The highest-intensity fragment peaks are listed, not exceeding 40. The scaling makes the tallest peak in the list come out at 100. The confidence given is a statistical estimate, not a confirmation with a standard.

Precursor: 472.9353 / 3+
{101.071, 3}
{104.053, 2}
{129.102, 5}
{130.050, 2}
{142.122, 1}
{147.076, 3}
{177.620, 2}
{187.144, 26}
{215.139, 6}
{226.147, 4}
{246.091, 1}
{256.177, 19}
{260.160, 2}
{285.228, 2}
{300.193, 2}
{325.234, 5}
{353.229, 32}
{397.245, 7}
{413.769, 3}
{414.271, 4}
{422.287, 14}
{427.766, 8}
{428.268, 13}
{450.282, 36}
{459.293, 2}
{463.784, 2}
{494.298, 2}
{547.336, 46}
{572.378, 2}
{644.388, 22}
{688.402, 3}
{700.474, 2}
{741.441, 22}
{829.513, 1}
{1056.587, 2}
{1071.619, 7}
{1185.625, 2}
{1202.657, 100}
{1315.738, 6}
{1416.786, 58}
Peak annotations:
mz,ion
147.076,y1 +Q
260.160,y2 +L
459.293,y4 +AK
572.378,y5 +L
700.474,y6 +K
829.513,y7 +E
1071.619,y9 +NQ
1202.657,y10 +M
1315.738,y11 +I
215.139,b2 +TI
130.050,y1-NH3
1185.625,y10-NH3
187.144,a2
1416.786,precursor
101.071,imm(Q)
104.053,imm(M)
Match: TIMNQEKLAKLQ
Estimated confidence: firm, 99%
Mods: none | Calculated monoisotopic mass: 1415.7806 Da | Precursor mass error: +2.4 ppm | Intensity explained: 47% | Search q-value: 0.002 | Source protein: Transcription factor BTF3 (BTF3, P20290) | Protein positions: 48-59 | Taxon: Homo sapiens

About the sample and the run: The sample material stems from Homo sapiens. Sample details: run type: fraction series; strain: SK-N-MC expressing HLA-A*02:01; material: cells; health: Ewing sarcoma; treatment: untreated; extract: HLA class I peptides (bb7.2 immunoprecipitation); fraction: 7. Undigested sample; no protease applied. What were the spectra measured on? Orbitrap Fusion.